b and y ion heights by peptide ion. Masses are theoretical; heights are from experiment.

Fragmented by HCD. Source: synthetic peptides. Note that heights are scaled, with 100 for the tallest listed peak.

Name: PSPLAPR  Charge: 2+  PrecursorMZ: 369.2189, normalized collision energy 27
175.119 2 y1
185.092 24 b2
272.172 6 y2
277.176 80 y5(2+)
320.692 5 y6(2+)
343.209 24 y3
456.293 26 y4
553.346 100 y5
640.378 35 y6

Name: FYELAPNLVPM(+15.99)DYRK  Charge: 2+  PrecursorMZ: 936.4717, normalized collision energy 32
147.113 3 y1
303.214 1 y2
311.139 45 b2
440.182 57 b3
466.277 33 y3
553.266 15 b4
576.298 1 y9(2+)
581.304 2 y4
624.303 8 b5
624.824 17 y10(2+)
660.342 3 y11(2+)
728.340 2 y5
825.392 66 y6
835.398 2 b7
863.419 1 b14(2+)
924.461 14 y7
948.483 2 b8
1037.545 5 y8
1047.551 2 b9
1151.588 4 y9
1248.641 100 y10
1319.678 17 y11
1432.762 4 y12
1561.804 3 y13

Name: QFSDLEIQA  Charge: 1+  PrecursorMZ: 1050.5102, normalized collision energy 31
276.134 54 b2
478.193 94 b4
591.277 48 b5
720.320 100 b6

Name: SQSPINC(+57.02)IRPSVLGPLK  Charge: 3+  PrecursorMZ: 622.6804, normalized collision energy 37
147.113 44 y1
216.098 100 b2
260.197 11 y2
303.130 21 b3
357.250 32 y3
414.271 49 y4
483.808 2 y9(2+)
513.267 3 b5
527.355 14 y5
620.366 7 y11(2+)
677.387 38 y12(2+)
733.929 22 y13(2+)
782.456 52 y14(2+)
810.508 17 y8
825.972 46 y15(2+)
966.609 9 y9
1079.693 6 y10
1239.724 7 y11
1353.767 18 y12
1466.851 3 y13

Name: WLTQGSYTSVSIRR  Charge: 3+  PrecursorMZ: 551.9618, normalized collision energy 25
175.119 1 y1
300.171 11 b2
401.218 2 b3
534.793 2 y9(2+)
563.304 16 y10(2+)
627.333 16 y11(2+)
677.857 100 y12(2+)
734.399 20 y13(2+)

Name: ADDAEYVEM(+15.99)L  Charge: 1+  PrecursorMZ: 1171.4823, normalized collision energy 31
187.071 24 b2
279.137 83 y2
302.098 69 b3
373.135 48 b4
408.180 42 y3
502.178 100 b5
507.248 15 y4
665.241 97 b6
670.312 17 y5
764.310 31 b7
893.352 19 b8